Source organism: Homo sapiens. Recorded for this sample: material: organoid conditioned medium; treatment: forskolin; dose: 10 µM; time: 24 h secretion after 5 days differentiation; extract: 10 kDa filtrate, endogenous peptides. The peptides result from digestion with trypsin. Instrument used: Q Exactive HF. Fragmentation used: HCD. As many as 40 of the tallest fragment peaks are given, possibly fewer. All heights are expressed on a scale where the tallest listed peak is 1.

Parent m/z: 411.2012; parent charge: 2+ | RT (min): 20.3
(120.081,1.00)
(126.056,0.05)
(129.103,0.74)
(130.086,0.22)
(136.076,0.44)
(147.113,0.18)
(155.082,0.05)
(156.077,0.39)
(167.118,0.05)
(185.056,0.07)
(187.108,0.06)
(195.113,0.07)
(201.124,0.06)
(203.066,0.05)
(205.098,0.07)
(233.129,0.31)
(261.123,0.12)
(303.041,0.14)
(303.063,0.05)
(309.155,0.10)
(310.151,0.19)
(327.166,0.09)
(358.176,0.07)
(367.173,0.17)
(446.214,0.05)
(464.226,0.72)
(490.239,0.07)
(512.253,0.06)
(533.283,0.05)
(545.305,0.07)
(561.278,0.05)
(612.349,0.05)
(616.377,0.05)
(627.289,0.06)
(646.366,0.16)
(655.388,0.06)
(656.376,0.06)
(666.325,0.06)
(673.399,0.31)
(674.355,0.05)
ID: no peptide assigned
Precursor neutral mass: 820.388 Da